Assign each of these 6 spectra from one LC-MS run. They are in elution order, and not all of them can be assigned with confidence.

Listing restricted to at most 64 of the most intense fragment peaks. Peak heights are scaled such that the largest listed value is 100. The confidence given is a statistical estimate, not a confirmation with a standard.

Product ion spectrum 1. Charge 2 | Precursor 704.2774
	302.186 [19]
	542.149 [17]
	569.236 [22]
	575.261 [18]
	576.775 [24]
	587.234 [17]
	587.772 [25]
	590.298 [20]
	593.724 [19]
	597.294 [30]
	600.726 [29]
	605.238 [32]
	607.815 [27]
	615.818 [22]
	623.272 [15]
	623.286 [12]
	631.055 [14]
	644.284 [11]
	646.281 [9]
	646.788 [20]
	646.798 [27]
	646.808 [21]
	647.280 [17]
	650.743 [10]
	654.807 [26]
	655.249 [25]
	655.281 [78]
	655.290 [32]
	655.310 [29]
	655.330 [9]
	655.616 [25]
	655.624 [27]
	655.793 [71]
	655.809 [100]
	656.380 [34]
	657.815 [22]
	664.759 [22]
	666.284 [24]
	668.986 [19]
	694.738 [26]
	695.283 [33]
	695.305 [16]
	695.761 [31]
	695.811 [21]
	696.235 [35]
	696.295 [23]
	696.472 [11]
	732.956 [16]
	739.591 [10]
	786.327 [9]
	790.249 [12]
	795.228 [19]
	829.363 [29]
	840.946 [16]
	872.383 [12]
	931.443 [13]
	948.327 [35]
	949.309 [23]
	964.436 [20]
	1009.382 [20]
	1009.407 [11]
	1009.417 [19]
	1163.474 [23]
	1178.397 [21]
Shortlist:
* TKETDS[Phospho]PST[Phospho]PGK, low, 45%
* TKETDS[Phospho]PS[Phospho]TPGK, very low, 25%
* TKET[Phospho]DSPST[Phospho]PGK, very low, 10%
* T[Phospho]KETDSPST[Phospho]PGK, very low, 10%
Assigned peaks (top candidate): y(5) at 569.24, b(5) at 575.26, b(6)-H3PO4 at 644.28, p-H3PO4^2 at 655.29, y(6) at 666.28, p-H2O^2 at 695.28, p-NH3^2 at 695.76, y(8) at 948.33, b(9)-H3PO4 at 1009.38, b(11)-H3PO4 at 1163.47, y(10) at 1178.40

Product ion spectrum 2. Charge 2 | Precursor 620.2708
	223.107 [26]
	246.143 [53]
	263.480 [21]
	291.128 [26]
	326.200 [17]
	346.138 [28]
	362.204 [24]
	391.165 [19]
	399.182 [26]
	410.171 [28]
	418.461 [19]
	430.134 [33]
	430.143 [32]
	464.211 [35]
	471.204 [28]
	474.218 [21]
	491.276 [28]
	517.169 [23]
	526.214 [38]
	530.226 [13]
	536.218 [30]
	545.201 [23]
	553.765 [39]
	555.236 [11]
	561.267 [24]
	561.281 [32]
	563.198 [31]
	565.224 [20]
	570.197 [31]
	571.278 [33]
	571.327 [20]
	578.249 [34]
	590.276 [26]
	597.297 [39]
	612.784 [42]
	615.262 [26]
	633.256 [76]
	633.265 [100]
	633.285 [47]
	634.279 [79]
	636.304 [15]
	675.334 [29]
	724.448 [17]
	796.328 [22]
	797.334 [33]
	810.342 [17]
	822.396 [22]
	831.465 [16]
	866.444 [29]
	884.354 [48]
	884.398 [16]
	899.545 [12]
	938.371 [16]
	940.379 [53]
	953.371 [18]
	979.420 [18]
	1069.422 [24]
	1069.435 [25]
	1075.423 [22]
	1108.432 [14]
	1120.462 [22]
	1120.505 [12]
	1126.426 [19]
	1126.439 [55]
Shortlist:
* LGEGSYGSVY[Phospho]K, very high, 98%
Order not shown by the fragments: G4-S5, G7-K11
Assigned peaks: int SVY[Phospho] at 430.13, y(9)-H2O^2 at 526.21, p-H3PO4^2 at 571.28, y(5)-H2O at 615.26, y(5) at 633.27, y(6) at 796.33, y(8) at 940.38, y(9) at 1069.42, b(10)-H2O at 1075.42, y(10)-H2O at 1108.43, y(10) at 1126.44

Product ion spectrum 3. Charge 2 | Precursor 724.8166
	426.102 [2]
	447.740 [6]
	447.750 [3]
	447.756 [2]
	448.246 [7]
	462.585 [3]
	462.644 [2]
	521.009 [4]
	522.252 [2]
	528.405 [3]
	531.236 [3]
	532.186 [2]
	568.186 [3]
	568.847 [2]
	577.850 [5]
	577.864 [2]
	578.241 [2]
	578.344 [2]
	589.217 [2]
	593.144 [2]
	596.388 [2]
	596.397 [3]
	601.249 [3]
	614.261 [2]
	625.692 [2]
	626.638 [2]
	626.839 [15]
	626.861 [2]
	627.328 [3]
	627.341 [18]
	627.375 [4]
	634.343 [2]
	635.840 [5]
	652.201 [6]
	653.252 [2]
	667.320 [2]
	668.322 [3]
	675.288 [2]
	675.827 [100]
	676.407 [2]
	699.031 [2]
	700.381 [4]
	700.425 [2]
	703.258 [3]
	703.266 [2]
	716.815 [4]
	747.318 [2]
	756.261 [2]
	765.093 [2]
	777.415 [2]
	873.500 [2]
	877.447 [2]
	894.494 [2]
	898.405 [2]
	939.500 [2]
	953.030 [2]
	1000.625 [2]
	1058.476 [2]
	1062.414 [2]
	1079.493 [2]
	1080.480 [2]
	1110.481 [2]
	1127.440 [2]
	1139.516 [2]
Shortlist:
* [Gln->pyro-Glu]-QAY[Phospho]EPPPPPAYR, high, 90%
Order not shown by the fragments: Q1-Y3, P7-R12
Assigned peaks: b(3) at 426.10, y(8)^2 at 447.75, b(5) at 652.20, p-H3PO4^2 at 675.83, y(6) at 700.38, y(8)-NH3 at 877.45, y(8) at 894.49

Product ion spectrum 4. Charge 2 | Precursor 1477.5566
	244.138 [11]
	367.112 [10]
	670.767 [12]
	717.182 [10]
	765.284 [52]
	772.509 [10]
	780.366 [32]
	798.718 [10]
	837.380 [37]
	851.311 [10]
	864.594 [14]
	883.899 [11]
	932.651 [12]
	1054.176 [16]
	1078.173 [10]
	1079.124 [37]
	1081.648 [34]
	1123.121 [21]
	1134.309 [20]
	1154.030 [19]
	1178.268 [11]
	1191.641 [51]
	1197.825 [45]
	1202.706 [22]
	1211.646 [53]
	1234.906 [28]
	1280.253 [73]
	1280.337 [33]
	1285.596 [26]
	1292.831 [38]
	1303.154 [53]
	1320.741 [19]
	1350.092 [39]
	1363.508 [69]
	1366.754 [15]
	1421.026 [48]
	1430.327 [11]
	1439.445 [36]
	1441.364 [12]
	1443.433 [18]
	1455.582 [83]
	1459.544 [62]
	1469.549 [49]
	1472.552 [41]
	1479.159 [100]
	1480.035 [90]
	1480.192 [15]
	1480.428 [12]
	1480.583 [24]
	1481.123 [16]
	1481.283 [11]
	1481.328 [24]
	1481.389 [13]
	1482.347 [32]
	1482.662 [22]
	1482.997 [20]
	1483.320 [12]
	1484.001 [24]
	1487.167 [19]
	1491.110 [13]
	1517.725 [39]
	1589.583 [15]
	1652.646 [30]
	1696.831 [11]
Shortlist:
* GGGGYGGSGDGYNGFGNDGGY[Phospho]GGGGPGYSGGSR, low, 55%
Assigned peaks: y(2)-H2O at 244.14, b(10) at 765.28, y(8) at 780.37, y(9) at 837.38, y(29)^2 at 1363.51, b(18) at 1589.58

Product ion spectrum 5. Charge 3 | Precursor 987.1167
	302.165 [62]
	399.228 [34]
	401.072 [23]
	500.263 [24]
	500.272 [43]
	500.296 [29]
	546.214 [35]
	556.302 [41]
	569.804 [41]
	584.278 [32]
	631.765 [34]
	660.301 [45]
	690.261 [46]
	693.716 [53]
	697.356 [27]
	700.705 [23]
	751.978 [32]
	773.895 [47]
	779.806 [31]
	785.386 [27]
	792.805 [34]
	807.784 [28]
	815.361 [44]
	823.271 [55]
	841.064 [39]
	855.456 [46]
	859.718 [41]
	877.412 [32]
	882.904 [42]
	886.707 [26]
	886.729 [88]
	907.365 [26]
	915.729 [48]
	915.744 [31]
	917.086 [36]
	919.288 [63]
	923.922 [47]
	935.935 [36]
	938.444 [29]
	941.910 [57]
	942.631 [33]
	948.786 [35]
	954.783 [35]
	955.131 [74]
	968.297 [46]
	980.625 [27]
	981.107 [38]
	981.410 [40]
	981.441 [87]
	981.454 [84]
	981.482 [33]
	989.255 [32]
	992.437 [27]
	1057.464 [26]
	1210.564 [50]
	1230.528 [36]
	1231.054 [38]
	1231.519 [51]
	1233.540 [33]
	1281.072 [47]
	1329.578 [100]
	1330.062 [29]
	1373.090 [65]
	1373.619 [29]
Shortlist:
* TLSPTPASATAPTSQGIPTSDEES[Phospho]T[Phospho]PKK, very low, 10%
* TLSPTPASATAPTSQGIPTS[Phospho]DEEST[Phospho]PKK, very low, 10%
* TLSPTPASATAPTSQGIPTS[Phospho]DEES[Phospho]TPKK, very low, 5%
* TLSPTPASATAPTS[Phospho]QGIPTSDEEST[Phospho]PKK, very low, 5%
Assigned peaks (top candidate): b(3) at 302.17, b(4) at 399.23, b(5) at 500.27, y(25)^3 at 886.73, y(26)^3 at 915.73, p-H2O^3 at 981.11, y(17)^2 at 981.41, p-NH3^3 at 981.44, y(23)^2 at 1230.53, y(24)^2 at 1281.07, y(25)^2 at 1329.58, y(26)^2 at 1373.09

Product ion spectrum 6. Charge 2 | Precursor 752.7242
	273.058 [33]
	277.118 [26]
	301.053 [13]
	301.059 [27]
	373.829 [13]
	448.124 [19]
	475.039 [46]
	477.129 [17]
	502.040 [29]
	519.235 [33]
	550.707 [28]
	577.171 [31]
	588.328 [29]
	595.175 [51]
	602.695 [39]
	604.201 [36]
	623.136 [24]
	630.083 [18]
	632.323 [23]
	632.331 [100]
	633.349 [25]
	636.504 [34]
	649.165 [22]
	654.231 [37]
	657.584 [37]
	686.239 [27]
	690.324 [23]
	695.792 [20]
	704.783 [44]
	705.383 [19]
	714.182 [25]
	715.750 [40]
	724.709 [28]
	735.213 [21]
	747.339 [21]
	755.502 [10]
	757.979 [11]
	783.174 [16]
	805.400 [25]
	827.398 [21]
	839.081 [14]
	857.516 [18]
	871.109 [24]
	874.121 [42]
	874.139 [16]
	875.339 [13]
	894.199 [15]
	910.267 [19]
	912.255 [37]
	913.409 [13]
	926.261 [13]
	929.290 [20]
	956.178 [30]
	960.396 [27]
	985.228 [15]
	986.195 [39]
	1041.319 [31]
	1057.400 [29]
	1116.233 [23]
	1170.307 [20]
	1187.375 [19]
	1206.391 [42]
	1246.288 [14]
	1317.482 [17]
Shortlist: unassigned

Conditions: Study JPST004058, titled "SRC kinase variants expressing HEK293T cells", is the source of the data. The sample originates from Homo sapiens. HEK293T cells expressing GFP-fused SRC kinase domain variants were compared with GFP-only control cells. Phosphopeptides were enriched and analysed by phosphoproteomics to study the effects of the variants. Digestion enzyme: trypsin.